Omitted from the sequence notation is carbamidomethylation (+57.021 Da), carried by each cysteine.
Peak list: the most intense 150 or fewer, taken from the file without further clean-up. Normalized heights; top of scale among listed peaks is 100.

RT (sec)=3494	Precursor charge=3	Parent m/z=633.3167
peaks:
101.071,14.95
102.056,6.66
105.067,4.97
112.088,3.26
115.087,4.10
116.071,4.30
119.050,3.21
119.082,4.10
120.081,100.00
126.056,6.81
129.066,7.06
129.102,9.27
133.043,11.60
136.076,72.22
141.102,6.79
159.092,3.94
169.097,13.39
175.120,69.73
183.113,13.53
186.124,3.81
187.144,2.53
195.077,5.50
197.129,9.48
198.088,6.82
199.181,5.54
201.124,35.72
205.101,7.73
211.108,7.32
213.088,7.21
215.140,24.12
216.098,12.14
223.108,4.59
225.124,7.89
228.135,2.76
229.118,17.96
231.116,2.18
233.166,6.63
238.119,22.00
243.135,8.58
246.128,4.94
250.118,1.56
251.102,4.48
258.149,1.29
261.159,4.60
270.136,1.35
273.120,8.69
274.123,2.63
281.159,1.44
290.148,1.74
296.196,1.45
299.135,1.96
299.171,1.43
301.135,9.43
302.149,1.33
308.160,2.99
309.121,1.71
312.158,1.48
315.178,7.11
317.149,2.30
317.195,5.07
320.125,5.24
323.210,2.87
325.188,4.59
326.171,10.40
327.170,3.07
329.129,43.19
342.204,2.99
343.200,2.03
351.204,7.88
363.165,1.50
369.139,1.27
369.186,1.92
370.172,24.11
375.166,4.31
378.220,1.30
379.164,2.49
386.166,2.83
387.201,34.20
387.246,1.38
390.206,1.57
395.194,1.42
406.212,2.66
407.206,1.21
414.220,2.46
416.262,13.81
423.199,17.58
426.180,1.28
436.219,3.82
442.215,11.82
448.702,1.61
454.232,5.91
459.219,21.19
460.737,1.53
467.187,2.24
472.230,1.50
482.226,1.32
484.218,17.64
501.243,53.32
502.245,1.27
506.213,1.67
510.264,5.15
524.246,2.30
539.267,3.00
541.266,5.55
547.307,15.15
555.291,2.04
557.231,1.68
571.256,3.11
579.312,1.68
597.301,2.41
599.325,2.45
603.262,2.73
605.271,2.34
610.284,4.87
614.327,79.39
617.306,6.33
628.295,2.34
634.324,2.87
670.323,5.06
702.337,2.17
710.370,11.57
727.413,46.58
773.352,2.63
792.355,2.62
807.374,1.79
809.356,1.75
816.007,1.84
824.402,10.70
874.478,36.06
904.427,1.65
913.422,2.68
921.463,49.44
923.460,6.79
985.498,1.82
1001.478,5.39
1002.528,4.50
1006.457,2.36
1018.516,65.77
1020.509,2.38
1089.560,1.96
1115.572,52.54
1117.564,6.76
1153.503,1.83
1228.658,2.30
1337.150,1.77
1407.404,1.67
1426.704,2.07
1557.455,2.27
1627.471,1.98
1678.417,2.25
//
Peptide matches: {"ELTQSSYSQFLINPDR": "99%"}
Chemical formula: C83H128N22O29
Monoisotopic mass: 1896.9218 Da
Measured neutral mass: 1896.928 Da
Stretches of unproven order: E1-L2, T3-Q4, S5-Y7
Peak labels: 175.120 (y1), 290.148 (y2), 387.201 (y3), 501.243 (y4), 614.327 (y5), 727.413 (y6), 874.478 (y7), 1002.528 (y8), 1089.560 (y9), 1426.704 (y12), 243.135 (b2), 809.356 (b7), 273.120 (y2-NH3), 369.186 (y3-H2O), 370.172 (y3-NH3), 484.218 (y4-NH3), 597.301 (y5-NH3), 985.498 (y8-NH3), 225.124 (b2-H2O), 326.171 (b3-H2O), 454.232 (b4-H2O), 541.266 (b5-H2O), 628.295 (b6-H2O), 792.355 (b7-NH3), 1006.457 (b9-H2O), 1153.503 (b10-H2O), 102.056 (a1), 215.140 (a2), 198.088 (int QS-H2O), 213.088 (int PD), 216.098 (int QS), 223.108 (int SY-CO), 228.135 (int IN), 233.166 (int FL-CO), 251.102 (int SY), 261.159 (int FL), 299.135 (int TQS-H2O), 317.149 (int TQS), 325.188 (int INP), 343.200 (int LTQ), 363.165 (int SQF), 379.164 (int YSQ), 101.071 (imm Q), 112.088 (imm R-NH3), 120.081 (imm F), 136.076 (imm Y), 274.123 (y2-NH3 isotope), 502.245 (y4 isotope)

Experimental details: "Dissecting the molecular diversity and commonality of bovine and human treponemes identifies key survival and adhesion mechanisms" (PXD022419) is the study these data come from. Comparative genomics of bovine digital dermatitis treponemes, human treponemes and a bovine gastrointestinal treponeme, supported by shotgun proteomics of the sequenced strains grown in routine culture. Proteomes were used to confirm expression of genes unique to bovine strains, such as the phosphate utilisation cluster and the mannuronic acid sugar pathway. Sample details: material: cell pellet. The digest was prepared with trypsin. Acquisition was done on Q Exactive.